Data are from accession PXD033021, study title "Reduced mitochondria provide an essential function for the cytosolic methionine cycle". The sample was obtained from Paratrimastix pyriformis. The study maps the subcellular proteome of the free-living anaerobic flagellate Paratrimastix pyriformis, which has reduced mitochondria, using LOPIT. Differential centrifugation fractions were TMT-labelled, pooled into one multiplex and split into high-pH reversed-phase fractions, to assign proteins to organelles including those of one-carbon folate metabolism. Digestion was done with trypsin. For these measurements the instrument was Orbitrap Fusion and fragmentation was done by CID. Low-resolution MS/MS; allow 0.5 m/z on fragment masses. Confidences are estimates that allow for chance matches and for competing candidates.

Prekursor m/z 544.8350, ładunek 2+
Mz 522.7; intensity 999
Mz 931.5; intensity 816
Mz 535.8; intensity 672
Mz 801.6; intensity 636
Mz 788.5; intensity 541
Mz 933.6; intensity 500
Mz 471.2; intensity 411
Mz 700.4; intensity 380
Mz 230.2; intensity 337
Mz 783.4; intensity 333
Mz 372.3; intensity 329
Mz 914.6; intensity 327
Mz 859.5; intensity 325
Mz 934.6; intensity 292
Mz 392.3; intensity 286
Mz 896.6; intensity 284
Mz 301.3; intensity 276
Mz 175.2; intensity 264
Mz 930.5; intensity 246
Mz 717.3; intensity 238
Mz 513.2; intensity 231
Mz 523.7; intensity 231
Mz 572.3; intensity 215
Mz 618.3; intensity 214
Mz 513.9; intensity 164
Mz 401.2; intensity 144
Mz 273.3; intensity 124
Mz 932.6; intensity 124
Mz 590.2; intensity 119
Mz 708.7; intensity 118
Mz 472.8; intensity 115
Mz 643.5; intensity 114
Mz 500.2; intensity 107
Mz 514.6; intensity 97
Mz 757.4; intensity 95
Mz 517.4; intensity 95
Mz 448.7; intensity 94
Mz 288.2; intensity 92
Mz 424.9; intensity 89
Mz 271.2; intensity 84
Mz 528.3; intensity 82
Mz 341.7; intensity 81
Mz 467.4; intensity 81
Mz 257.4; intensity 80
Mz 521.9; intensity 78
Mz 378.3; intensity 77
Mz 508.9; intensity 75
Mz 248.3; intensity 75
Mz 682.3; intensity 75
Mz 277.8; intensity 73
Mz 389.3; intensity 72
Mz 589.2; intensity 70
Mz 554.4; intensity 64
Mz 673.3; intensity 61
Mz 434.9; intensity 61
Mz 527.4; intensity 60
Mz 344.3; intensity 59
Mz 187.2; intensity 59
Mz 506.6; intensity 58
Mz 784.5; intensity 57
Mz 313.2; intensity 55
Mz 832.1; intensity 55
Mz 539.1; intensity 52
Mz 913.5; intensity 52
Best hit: [+229.1629]-AAVTQTIR
Match confidence: 0.90
Could also be: [+229.1629]-AAVTQTLR (0.10)
Calculated monoisotopic mass: 1087.6552 Da
Precursor mass error: +0.2 ppm
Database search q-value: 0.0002
Precursor neutral mass: 1087.655 Da
Order taken from the database: none
Fragment assignments for the leading candidate:
| m/z | ion |
|---|---|
| 535.8 | parent-H2O^2 |
| 801.6 | b6 |
| 788.5 | y7 |
| 471.2 | b3 |
| 700.4 | b5 |
| 783.4 | b6-H2O |
| 372.3 | b2 |
| 914.6 | b7 |
| 896.6 | b7-H2O |
| 301.3 | b1 |
| 175.2 | y1 |
| 717.3 | y6 |
| 572.3 | b4 |
| 618.3 | y5 |
| 273.3 | a1 |
| 500.2 | y4-NH3 |
| 517.4 | y4 |
| 288.2 | y2 |
| 271.2 | y2-NH3 |
| 682.3 | b5-H2O |
| 389.3 | y3 |
| 554.4 | b4-H2O |
| 344.3 | a2 |